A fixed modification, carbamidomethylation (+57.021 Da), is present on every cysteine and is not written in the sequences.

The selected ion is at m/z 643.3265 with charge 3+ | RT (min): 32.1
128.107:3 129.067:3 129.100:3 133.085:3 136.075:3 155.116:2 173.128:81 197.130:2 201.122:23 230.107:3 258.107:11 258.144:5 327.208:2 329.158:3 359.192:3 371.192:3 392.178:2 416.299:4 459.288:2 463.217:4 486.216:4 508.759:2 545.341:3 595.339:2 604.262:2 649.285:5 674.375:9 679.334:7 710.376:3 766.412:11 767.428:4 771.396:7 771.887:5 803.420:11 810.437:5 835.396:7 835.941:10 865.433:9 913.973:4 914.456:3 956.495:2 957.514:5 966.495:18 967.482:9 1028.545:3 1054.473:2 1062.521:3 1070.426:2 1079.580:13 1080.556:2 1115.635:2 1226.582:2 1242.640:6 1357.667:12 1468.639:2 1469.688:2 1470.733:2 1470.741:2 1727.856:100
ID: TVGEAIDYIYEEERKL
ID confidence: confident, 99%
Mods: none
Molecular formula: C86H134N20O30
Precursor error: +0.1 ppm
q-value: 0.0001
Order taken from the database: R14-L16
Ion assignments:
128.107 3 unknown
129.067 3 unknown
129.100 3 unknown
133.085 3 unknown
136.075 3 imm. Y
155.116 2 unknown
173.128 81 a2
197.130 2 unknown
201.122 23 b2
230.107 3 unknown
258.107 11 internal GEA
258.144 5 b3
327.208 2 unknown
329.158 3 unknown
359.192 3 unknown
371.192 3 internal GEAI
392.178 2 unknown
416.299 4 y3
459.288 2 unknown
463.217 4 internal AIDY
486.216 4 unknown
508.759 2 unknown
545.341 3 y4
595.339 2 unknown
604.262 2 unknown
649.285 5 unknown
674.375 9 y5
679.334 7 y10++
710.376 3 unknown
766.412 11 unknown
767.428 4 unknown
771.396 7 y12++
771.887 5 unknown
803.420 11 y6
810.437 5 unknown
835.396 7 unknown
835.941 10 unknown
865.433 9 unknown
913.973 4 y15++
914.456 3 unknown
956.495 2 unknown
957.514 5 unknown
966.495 18 y7
967.482 9 unknown
1028.545 3 unknown
1054.473 2 unknown
1062.521 3 unknown
1070.426 2 unknown
1079.580 13 y8
1080.556 2 unknown
1115.635 2 unknown
1226.582 2 unknown
1242.640 6 y9
1357.667 12 y10
1468.639 2 unknown
1469.688 2 unknown
1470.733 2 unknown
1470.741 2 y11
1727.856 100 y14

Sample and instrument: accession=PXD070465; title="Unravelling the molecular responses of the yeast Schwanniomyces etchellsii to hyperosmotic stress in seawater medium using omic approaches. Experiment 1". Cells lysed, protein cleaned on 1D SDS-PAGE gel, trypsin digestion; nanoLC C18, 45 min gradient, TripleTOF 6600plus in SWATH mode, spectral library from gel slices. Sample details: organism: Schwanniomyces etchellsii; strain: CECT 11406; material: yeast cells. The proteins were cleaved with trypsin. The instrument in this experiment was TripleTOF 6600+.